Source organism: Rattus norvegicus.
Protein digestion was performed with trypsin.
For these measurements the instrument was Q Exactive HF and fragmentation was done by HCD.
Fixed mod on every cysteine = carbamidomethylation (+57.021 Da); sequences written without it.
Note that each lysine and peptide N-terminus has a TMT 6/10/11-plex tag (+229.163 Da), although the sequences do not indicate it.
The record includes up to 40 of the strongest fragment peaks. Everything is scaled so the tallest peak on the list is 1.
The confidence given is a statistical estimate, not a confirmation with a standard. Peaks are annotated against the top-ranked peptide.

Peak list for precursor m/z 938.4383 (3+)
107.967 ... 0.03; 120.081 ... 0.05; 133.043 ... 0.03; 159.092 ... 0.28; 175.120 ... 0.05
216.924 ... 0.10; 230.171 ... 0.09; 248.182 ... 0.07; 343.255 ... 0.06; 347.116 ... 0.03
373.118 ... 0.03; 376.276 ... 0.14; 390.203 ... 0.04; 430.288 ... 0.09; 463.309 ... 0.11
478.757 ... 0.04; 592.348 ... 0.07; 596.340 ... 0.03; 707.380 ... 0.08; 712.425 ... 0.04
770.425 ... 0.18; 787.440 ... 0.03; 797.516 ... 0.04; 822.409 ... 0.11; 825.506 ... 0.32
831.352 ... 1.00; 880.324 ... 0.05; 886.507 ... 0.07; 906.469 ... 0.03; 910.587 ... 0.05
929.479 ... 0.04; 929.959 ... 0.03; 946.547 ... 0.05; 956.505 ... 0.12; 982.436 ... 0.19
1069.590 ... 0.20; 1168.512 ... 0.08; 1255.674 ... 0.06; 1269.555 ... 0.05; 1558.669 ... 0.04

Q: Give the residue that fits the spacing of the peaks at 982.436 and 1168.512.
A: Between the peaks lies a gap of 186.076, matching tryptophan (W), for which the residue mass is 186.079.

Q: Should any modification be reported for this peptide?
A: Negative.

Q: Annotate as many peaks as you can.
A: 133.043 imm. C(cam), 159.092 imm. W, 230.171 tag ion, 347.116 internal WC, 376.276 y1, 430.288 b2, 463.309 y2, 592.348 y3, 707.380 y4, 770.425 b5, 822.409 y5, 956.505 b6, 982.436 y6, 1069.590 b7, 1168.512 y7, 1255.674 b8, 1269.555 y8

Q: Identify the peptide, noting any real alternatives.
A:
- SLPQDWLWCETWCDDESK | 0.98

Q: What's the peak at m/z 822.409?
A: The peak at m/z 822.409 is y5: the last 5 residues (DDESK), charge 1+.